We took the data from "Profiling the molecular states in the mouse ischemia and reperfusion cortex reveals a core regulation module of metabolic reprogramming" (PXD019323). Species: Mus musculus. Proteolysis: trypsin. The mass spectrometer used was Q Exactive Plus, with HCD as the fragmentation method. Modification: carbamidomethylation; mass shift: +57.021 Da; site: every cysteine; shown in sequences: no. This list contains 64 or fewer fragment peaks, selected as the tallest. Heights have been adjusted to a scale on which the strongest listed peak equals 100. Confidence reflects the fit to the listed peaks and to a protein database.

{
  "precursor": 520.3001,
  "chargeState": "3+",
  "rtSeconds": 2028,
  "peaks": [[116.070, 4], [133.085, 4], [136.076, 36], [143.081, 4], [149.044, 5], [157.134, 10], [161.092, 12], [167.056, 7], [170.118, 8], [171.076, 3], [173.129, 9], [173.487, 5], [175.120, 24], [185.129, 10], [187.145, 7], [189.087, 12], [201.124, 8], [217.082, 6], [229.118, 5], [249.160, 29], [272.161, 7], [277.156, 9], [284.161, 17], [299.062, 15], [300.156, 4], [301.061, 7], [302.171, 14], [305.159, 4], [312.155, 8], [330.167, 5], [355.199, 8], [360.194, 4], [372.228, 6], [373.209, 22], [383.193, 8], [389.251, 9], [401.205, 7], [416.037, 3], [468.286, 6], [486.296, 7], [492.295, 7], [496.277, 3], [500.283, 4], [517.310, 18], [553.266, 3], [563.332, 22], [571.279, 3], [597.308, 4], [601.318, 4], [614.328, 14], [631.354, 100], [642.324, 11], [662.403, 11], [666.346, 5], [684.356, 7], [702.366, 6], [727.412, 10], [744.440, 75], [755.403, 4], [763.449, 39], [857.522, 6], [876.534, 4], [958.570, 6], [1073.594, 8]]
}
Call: TSIAIDTIINQK[hydroxyisobutyryl]R, strong
Mass error: +3.7 ppm; Bonds covered: 11 of 12; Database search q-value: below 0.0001; From protein: ATP synthase F(1) complex subunit alpha, mitochondrial (Atp5f1a, Q03265); Protein positions: 219-231; Protein's organism: Mus musculus; Neutral mass: 1557.878 Da; Residues whose order the peaks leave open: T1-S2
What each peak is:
175.120 → y1
389.251 → y2
517.310 → y3
631.354 → y4
744.440 → y5
857.522 → y6
958.570 → y7
1073.594 → y8
189.087 → b2
302.171 → b3
373.209 → b4
486.296 → b5
601.318 → b6
702.366 → b7
372.228 → y2-NH3
500.283 → y3-NH3
614.328 → y4-NH3
727.412 → y5-NH3
171.076 → b2-H2O
284.161 → b3-H2O
355.199 → b4-H2O
468.286 → b5-H2O
684.356 → b7-H2O
161.092 → a2
157.134 → internal-IA-CO
173.129 → internal-SI-CO
185.129 → internal-IA
201.124 → internal-SI
217.082 → internal-DT
229.118 → internal-ID
272.161 → internal-SIA
300.156 → internal-AID
312.155 → internal-IDT-H2O
330.167 → internal-IDT
401.205 → internal-AIDT